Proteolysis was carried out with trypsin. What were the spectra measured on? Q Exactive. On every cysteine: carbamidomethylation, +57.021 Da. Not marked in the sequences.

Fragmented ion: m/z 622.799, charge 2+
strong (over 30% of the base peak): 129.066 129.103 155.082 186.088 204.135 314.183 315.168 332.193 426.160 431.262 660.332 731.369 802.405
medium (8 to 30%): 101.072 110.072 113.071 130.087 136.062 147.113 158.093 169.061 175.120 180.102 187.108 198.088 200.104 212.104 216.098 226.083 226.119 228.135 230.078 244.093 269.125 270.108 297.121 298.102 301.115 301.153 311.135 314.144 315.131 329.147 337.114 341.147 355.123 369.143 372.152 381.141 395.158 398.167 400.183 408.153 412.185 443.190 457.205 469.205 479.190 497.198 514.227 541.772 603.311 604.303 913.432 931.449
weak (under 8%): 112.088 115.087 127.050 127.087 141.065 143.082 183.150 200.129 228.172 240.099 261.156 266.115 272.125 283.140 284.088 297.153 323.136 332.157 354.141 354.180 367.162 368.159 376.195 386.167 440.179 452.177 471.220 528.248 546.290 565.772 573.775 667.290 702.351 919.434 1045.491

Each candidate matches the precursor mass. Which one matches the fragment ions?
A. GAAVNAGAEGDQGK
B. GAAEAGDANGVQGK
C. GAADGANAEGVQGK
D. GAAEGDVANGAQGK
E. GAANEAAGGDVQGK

Answer: E

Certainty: confident, 99%
Assigned peaks:
  101.07 a(2)
  115.09 int. AA-CO
  129.07 b(2)
  129.10 y(1)-H2O
  130.09 y(1)-NH3
  143.08 int. AA
  147.11 y(1)
  158.09 int. AN-CO
  186.09 int. AN
  187.11 y(2)-NH3
  200.10 b(3)
  204.14 y(2)
  216.10 int. NE-CO
  226.08 int. NE-H2O
  228.14 int. VQ
  230.08 int. GGD
  244.09 int. NE
  272.13 int. EAA
  297.12 b(4)-NH3
  301.12 int. AGGD
  314.14 b(4)
  314.18 y(3)-H2O
  315.13 int. ANE
  315.17 y(3)-NH3
  329.15 int. EAAG
  332.19 y(3)
  386.17 int. AANE
  400.18 int. GDVQ
  426.16 b(5)-NH3
  431.26 y(4)
  443.19 b(5)
  497.20 b(6)-NH3
  514.23 b(6)
  546.29 y(5)
  603.31 y(6)
  660.33 y(7)
  731.37 y(8)
  802.41 y(9)
  913.43 y(10)-H2O
  931.45 y(10)
  1045.49 y(11)